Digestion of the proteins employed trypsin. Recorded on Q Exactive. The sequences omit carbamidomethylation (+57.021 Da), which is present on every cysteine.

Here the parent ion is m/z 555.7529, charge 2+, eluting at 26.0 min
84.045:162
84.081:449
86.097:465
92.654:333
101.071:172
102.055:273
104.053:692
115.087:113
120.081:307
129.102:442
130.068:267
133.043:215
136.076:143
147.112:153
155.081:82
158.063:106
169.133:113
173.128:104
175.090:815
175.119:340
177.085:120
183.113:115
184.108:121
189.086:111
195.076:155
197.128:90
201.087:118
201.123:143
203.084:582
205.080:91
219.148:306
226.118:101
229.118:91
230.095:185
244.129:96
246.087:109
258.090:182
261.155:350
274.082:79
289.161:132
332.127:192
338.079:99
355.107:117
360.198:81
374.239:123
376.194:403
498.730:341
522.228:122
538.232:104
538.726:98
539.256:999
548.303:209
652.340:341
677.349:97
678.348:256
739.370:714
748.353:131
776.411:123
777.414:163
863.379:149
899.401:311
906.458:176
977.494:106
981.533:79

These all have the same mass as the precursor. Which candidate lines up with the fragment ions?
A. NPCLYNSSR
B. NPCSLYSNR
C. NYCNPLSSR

Best fit: B

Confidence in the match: 0.99
Labelled peaks: 175.12 y1, 289.16 y2, 376.19 y3, 539.26 y4, 652.34 y5, 739.37 y6, 899.40 y7, 498.73 y8²⁺, 522.23 y4-NH3, 195.08 b2-NH3, 355.11 b3-NH3, 184.11 a2, 86.10 immonium L/I, 133.04 immonium C(cam), 136.08 immonium Y
Looks chimeric with: MAEVESSINK, 2+, precursor 554.27. Ions: 147.11 y1, 203.08 b2, 261.16 y2, 332.13 b3, 374.24 y3, 548.30 y5, 677.35 y6, 776.41 y7